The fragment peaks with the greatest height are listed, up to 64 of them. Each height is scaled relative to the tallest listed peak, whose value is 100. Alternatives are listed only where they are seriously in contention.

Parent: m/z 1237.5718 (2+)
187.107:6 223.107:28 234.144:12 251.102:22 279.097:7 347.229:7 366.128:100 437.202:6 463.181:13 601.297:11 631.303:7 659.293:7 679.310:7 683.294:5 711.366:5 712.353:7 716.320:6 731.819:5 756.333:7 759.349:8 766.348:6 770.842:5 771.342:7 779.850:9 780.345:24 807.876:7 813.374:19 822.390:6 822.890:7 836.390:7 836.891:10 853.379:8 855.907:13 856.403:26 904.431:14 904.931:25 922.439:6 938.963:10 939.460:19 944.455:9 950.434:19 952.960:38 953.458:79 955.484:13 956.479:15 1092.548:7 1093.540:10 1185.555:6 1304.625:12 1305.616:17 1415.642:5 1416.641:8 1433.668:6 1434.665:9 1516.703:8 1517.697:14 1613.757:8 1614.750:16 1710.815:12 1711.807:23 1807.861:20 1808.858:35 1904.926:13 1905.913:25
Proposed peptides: no reliable match
Measured neutral mass: 2473.129 Da

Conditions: organism=Homo sapiens. Conditions of this sample: strain: A549; material: cells; extract: PGAM1 immunoprecipitate, in-gel digest. Digestion was done with trypsin. Fragmentation was carried out by HCD, with Q Exactive HF as the instrument.